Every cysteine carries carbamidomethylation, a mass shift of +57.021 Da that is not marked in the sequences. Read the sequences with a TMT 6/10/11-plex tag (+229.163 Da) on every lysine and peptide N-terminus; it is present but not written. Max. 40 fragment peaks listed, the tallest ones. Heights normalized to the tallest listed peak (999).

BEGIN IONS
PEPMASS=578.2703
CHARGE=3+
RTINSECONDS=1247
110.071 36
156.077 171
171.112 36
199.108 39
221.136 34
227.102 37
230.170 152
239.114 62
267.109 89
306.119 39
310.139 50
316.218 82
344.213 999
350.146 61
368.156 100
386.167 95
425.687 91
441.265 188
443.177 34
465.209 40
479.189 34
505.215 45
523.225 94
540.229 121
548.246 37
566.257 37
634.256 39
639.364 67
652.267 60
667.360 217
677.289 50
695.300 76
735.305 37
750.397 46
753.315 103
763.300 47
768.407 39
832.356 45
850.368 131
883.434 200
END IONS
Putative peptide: NPPETDPTEHTEH
ID confidence: almost certain
Mods: only the fixed ones
Molecular formula: C70[13C]4H110N19[15N]O28
Precursor error: -0.7 ppm
Share of listed intensity explained: 91%
Bonds covered: 10 of 12
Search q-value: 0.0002
Observed mass: 1731.789 Da
Cleavage: one end was not made by the enzyme
Assigned peaks: 110.071 -> imm. H | 156.077 -> y1 | 171.112 -> internal-PT-CO | 199.108 -> internal-PT | 227.102 -> internal-PE | 230.170 -> intact tag | 239.114 -> internal-HT | 267.109 -> y2-H2O | 316.218 -> a1 | 344.213 -> b1 | 368.156 -> y3-H2O | 386.167 -> y3 | 425.687 -> y7 2+ | 441.265 -> b2 | 443.177 -> internal-PETD | 465.209 -> internal-PTEH | 505.215 -> y4-H2O | 523.225 -> y4 | 540.229 -> internal-PPETD | 566.257 -> internal-PTEHT | 634.256 -> y5-H2O | 639.364 -> a4 | 652.267 -> y5 | 667.360 -> b4 | 695.300 -> y12 2+ | 735.305 -> y6-H2O | 750.397 -> b5-H2O | 753.315 -> y6 | 768.407 -> b5 | 832.356 -> y7-H2O | 850.368 -> y7 | 883.434 -> b6

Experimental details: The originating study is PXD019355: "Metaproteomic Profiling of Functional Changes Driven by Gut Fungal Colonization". Sample origin: Mus musculus. Experimental condition: material: jejunal tissue. Enzyme: trypsin. Acquired on Orbitrap Fusion Lumos with HCD.